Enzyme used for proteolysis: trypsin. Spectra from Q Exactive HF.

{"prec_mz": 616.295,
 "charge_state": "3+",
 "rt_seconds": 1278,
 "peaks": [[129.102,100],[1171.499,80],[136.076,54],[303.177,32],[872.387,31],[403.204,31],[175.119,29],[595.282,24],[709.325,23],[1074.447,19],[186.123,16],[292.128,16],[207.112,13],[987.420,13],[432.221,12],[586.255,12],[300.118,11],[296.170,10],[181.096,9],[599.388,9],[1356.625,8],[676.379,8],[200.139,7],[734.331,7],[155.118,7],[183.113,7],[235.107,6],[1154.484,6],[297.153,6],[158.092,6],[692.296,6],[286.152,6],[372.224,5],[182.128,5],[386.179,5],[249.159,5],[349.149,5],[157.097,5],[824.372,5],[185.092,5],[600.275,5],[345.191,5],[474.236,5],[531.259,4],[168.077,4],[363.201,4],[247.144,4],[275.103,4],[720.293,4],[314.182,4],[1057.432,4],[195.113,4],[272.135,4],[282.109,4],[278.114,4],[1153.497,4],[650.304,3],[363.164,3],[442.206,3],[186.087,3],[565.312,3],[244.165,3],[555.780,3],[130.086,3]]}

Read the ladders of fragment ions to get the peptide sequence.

The uncharged mass of the precursor at m/z 616.295 (3+) is 1845.863 Da.

With water plus a proton (19.018) as the starting point, the y ladder from the C-terminus reads:
y1 175.119: +156.101 = R
y2 303.177: +128.058 = Q
y3 432.221: +129.044 = E
y4 595.282: +163.061 = Y
y5 709.325: +114.043 = N
y6 872.387: +163.062 = Y
y7 987.420: +115.033 = D
y8 1074.447: +87.027 = S
y9 1171.499: +97.052 = P
y11 1356.625: +185.126 = possibly G + K (order not shown)
MH+ minus the last y ion: 490.25 = a stretch of undetermined residues

The b-ion series, read from the N-terminus, with a start of 1.007 (one proton):
b2 200.139: +199.132 = possibly A + K (order not shown)
b3 363.201: +163.062 = Y
b? 676.379: +313.178 = a stretch of undetermined residues

Given the precursor mass, the b ion at 363.201 and the y ion at 1356.625 break bonds that are 128.05 apart: Q

These singly charged ions give only part of the sequence: [199.132 Da]YQ[185.126 Da]PSDYNYEQR.

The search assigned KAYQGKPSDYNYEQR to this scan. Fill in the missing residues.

The gap of 199.132 is KA, calculated 199.132.
The gap of 185.126 is GK, calculated 185.116.
The peptide's calculated mass is 1845.865 Da.

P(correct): 0.99
Ions assigned: 136.076 = immonium Y, 157.097 = internal PS-CO, 158.092 = y1-NH3, 175.119 = y1, 182.128 = b2-H2O, 183.113 = b2-NH3, 185.092 = internal PS, 186.087 = internal QG, 186.123 = internal GK, 200.139 = b2, 207.112 = internal AY-CO, 235.107 = internal AY, 278.114 = internal YN, 282.109 = internal PSD-H2O, 286.152 = y2-NH3, 292.128 = internal YQ, 300.118 = internal PSD, 303.177 = y2, 314.182 = internal QGK, 345.191 = b3-H2O, 349.149 = internal YQG, 363.164 = internal AYQ, 363.201 = b3, 432.221 = y3, 474.236 = b4-NH3, 531.259 = b5-NH3, 586.255 = y9^2, 595.282 = y4, 650.304 = y10^2, 676.379 = b6, 692.296 = y5-NH3, 709.325 = y5, 734.331 = y12-NH3^2, 824.372 = y13^2, 872.387 = y6, 987.420 = y7, 1074.447 = y8, 1153.497 = y9-H2O, 1171.499 = y9, 1356.625 = y11